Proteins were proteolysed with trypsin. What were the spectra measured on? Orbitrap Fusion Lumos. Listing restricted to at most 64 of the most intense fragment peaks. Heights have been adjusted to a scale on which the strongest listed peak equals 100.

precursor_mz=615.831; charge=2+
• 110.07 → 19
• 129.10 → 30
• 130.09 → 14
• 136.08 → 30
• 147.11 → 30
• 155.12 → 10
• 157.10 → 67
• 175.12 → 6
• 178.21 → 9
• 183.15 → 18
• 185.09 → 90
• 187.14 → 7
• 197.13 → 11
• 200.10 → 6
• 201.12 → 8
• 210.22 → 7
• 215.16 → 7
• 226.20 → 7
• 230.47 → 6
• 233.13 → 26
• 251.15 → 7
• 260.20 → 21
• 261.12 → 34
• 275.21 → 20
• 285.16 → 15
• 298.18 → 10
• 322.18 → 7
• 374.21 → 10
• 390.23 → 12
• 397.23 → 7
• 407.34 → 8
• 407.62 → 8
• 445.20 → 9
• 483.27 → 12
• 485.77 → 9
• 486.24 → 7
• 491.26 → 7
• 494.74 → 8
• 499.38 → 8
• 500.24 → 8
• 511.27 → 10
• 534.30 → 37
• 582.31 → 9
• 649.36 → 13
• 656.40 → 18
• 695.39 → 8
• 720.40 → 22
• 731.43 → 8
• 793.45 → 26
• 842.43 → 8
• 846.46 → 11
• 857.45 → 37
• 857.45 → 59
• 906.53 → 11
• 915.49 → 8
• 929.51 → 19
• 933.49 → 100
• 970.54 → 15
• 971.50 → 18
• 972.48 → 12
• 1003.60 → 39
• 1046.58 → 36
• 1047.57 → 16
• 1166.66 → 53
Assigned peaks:
- 147.11: y1
- 260.20: y2
- 649.36: y5
- 720.40: y6
- 857.45: y7
- 970.54: y8
- 485.77: y8^2
- 534.30: y9^2
- 261.12: b2
- 374.21: b3
- 511.27: b4
- 582.31: b5
- 695.39: b6
- 842.43: b7
- 486.24: b8^2
- 129.10: y1-H2O
- 130.09: y1-NH3
- 656.40: y6-CH4SO
- 793.45: y7-CH4SO
- 1003.60: y9-CH4SO
- 233.13: a2
- 483.27: a4
- 110.07: H immonium
- 136.08: Y immonium
Top candidate: YPLHAIM(+15.99)EIK (confident, 99%)
PTMs: oxidation on M7
Calculated monoisotopic mass: 1229.6478 Da
Matched intensity: 41%
Bond coverage: 9 of 9
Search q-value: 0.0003